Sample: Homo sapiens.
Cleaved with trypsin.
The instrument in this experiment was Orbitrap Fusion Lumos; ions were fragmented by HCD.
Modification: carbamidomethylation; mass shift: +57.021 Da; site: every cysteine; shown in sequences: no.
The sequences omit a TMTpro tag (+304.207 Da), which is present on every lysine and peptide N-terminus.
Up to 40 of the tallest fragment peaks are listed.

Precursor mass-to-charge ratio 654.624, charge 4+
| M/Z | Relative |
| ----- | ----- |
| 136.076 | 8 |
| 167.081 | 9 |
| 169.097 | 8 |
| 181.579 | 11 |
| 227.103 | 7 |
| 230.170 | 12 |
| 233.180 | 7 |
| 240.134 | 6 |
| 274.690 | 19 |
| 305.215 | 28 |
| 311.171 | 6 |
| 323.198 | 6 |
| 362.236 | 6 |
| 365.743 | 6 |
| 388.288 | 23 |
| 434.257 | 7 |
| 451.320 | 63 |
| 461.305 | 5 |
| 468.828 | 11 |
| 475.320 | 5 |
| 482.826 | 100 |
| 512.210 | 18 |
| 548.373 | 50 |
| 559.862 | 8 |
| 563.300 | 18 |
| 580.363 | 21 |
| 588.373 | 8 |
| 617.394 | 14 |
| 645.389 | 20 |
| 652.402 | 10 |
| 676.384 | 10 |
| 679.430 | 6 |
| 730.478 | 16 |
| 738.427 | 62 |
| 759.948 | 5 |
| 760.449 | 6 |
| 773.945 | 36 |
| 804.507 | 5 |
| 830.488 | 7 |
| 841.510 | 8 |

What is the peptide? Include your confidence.
GLGKPGGQGDAIQLS[Phospho]PK
Chance of being right: 99%

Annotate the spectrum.
451.320	y1
548.373	y2
274.690	y2^2
362.236	b1
475.320	b2
482.826	b4^2
559.862	b6^2
588.373	b7^2
652.402	b8^2
738.427	b10^2
773.945	b11^2
830.488	b12^2
617.394	y3-H3PO4
730.478	y4-H3PO4
365.743	y4-H3PO4^2
512.210	int(PGGQGD)
305.215	whole tag

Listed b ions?
b1, b2, b4, b6, b7, b8, b10, b11 and b12.

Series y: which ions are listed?
y1 and y2.

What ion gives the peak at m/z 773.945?
m/z 773.945 corresponds to b11^2, i.e. the first 11 residues (GLGKPGGQGDA), charge 2+.